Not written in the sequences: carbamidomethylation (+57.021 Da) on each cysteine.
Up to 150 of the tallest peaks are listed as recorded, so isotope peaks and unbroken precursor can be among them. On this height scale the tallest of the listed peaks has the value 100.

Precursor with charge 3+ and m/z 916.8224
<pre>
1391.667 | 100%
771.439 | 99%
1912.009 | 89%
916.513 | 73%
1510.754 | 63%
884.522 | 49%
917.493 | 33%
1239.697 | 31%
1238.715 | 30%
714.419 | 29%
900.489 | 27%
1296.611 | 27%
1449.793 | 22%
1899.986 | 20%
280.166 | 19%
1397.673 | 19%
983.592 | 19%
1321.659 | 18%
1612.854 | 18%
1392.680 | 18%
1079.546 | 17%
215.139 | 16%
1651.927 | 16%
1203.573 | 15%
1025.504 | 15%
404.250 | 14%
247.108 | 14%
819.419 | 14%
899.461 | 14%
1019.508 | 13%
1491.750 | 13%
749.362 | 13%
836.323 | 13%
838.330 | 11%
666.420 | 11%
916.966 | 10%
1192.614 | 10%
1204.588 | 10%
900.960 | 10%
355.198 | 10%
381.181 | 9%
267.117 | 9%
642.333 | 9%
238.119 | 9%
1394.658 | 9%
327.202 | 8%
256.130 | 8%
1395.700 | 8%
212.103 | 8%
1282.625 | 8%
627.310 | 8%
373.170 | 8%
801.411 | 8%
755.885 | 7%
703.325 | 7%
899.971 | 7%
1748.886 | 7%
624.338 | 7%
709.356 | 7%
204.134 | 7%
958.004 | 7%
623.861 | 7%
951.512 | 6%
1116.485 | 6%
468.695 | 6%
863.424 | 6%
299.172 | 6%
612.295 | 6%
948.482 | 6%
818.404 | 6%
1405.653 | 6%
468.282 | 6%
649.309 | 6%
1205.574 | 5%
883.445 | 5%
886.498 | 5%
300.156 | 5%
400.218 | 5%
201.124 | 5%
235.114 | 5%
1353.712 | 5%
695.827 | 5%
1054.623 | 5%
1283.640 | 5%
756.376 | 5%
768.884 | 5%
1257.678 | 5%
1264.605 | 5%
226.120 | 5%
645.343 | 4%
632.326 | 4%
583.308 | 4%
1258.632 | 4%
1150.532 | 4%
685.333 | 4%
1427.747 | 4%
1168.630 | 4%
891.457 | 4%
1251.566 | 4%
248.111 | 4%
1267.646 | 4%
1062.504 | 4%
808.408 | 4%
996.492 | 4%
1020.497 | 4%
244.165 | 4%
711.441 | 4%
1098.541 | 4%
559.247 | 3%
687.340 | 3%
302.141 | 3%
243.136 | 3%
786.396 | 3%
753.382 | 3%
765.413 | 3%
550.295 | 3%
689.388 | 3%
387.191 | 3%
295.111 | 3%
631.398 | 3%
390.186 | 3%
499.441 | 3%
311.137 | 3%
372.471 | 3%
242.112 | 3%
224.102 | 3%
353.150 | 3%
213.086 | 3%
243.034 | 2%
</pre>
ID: ITGDVYIHPTANIDPSAVLGPNVSIGK
Match probability: 0.99
Molecular formula: C123H198N32O39 | Mass error: -1.5 ppm | Observed mass: 2747.445 Da | Order taken from the database: I1-T2, G3-D4, V5-Y6, I7-H8, P9-T10, A11-N12, P15-S16, P21-V23, S24-I25, G26-K27
What each peak is: 204.134 is y_2 | 215.139 is b_2 | 238.119 is int. PSA-H2O | 244.165 is a_3 | 256.130 is int. PSA | 299.172 is int. ANI | 355.198 is int. PSAV | 373.170 is int. TGDV | 387.191 is b_4 | 400.218 is int. TANI | 404.250 is y_4 | 468.282 is int. PSAVL | 612.295 is int. PTANID | 649.309 is b_6 | 714.419 is y_7 | 755.885 is b_14^2 | 771.439 is y_8 | 883.445 is b_17^2 | 884.522 is y_9 | 899.461 is b_8 | 983.592 is y_10 | 1054.623 is y_11 | 1079.546 is b_10-H2O | 1238.715 is y_13 | 1267.646 is y_25^2 | 1282.625 is b_12 | 1353.712 is y_14 | 1395.700 is b_13 | 1449.793 is y_15-NH3 | 1510.754 is b_14 | 1651.927 is y_17

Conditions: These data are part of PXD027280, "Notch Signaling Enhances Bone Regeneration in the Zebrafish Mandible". Biological source: Danio rerio. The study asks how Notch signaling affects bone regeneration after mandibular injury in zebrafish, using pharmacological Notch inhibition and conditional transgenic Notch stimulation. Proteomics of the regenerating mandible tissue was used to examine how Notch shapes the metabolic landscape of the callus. Conditions of this sample: material: regenerating mandible tissue. The proteins had been digested by trypsin. Tandem mass spectra were obtained on Q Exactive HF. Fragment peaks have been charge-reduced to 1+ wherever their charge could be determined.